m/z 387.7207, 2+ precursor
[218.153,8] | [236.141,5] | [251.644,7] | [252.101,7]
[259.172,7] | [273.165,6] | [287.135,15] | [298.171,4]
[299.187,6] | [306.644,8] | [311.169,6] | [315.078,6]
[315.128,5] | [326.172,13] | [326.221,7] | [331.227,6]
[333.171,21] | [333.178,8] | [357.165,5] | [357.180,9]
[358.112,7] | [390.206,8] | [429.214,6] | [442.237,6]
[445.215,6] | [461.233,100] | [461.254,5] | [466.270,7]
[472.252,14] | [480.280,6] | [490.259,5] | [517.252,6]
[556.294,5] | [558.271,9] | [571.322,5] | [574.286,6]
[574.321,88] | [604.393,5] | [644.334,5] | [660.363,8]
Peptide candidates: {"SLLGADAK": "confident"}
Modifications: none | Molecular formula: C33H59N9O12 | Monoisotopic mass: 773.4283 Da | Precursor error: -1.9 ppm | Bond coverage: 4 of 7 | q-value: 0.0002 | Organism: Caulobacter vibrioides | Residues whose order the peaks leave open: S1-L2, G4-A5, A7-K8
Peak annotations:
461.233 → y5
574.321 → y6
218.153 → y2
333.178 → y3
315.128 → int GADA

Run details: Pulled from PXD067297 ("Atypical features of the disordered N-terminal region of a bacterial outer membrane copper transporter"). Organism: Caulobacter vibrioides NA1000. Sample conditions: strain: NA1000; medium: PYE. The enzyme used for digestion was trypsin. Data were collected on timsTOF Pro.